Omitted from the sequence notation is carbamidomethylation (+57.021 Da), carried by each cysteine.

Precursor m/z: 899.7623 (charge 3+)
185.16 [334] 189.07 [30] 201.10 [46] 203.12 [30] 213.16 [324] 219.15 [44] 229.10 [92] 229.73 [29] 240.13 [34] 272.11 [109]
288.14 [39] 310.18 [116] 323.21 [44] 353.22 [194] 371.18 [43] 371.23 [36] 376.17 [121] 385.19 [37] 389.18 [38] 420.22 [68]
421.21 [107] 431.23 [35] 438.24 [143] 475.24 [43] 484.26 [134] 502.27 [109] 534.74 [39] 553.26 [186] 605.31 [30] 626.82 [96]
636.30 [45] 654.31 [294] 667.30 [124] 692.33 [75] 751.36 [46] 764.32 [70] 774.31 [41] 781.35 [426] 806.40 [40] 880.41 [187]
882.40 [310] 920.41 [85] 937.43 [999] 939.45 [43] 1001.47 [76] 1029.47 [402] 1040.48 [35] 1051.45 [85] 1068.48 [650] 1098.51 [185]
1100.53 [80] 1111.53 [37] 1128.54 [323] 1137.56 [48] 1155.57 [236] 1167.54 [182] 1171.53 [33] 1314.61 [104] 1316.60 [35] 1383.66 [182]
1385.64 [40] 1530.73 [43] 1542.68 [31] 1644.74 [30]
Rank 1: VIMSAPPKDDTPMFVMGVNNDQYK (high, 99%)
Chemical formula: C118H185N29O37S3 | Cleavages seen: 15 of 23 | Protein match: Glyceraldehyde-3-phosphate dehydrogenase (TGGT1_289690, S7UQ54) | Protein positions: 267-290 | Observed mass: 2696.265 Da | Order not shown by the fragments: V1-I2, M3-S4, P6-T11, Y23-K24
Peak assignments:
185.16	a2+
189.07	int(MG)
201.10	int(PM-CO)
213.16	b2+
229.10	int(PM)
288.14	int(VMG)
310.18	y2+
323.21	int(PPK)
376.17	int(PMF)
420.22	y3-H2O+
421.21	y3-NH3+
431.23	b4+
438.24	y3+
475.24	int(PMFV)
484.26	b5-H2O+
502.27	b5+
534.74	y9++
553.26	y4+
626.82	b12++
654.31	int(PPKDDT)
667.30	y5+
692.33	b13++
764.32	y6-NH3+
781.35	y6+
806.40	b15-H2O++
880.41	y7+
920.41	y8-NH3+
937.43	y8+
1051.45	y9-NH3+
1068.48	y9+
1098.51	y19++
1137.56	b11-H2O+
1155.57	b11+
1167.54	y10+
1314.61	y11+
1383.66	b13+
1530.73	b14+
1542.68	y13+

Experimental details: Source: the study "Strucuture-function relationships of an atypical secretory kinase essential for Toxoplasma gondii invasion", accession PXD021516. Sample from Toxoplasma gondii GT1. Cleaved with trypsin. MS/MS acquired on Q Exactive Plus.